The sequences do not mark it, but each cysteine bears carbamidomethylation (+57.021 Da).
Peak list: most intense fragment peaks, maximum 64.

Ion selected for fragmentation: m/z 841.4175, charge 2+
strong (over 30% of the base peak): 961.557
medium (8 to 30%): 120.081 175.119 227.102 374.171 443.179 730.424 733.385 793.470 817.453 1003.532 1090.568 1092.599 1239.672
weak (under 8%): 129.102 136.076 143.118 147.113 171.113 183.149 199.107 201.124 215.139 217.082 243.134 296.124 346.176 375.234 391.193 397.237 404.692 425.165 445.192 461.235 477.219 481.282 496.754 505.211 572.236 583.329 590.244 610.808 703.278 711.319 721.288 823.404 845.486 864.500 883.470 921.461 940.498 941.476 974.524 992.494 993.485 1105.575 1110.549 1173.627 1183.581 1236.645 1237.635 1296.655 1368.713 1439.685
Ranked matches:
1. LESDFSWSGGQLTVR, 90%
Modified residues: none | Molecular formula: C74H112N20O25 | Calculated mass: 1680.8107 Da | Precursor mass error: +5.8 ppm | Explained intensity: 22% | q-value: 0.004 | Order taken from the database: L1-E2, S3-D4, G9-L12, T13-V14
Marked peaks:
| m/z | ion |
|---|---|
| 817.453 | y8 |
| 1003.532 | y9 |
| 1090.568 | y10 |
| 730.424 | y7 |
| 120.081 | imm. F |
| 175.119 | y1 |
| 215.139 | a2 |
| 243.134 | b2 |
| 1237.635 | y11 |
| 1439.685 | y13 |
| 610.808 | y11-NH3 2+ |
| 375.234 | y3 |
| 445.192 | b4 |

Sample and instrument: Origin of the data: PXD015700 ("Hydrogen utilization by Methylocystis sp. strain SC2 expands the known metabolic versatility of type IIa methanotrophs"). Source species: Methylocystis hydrogenophila. Digestion of the proteins employed trypsin. Instrument | Q Exactive.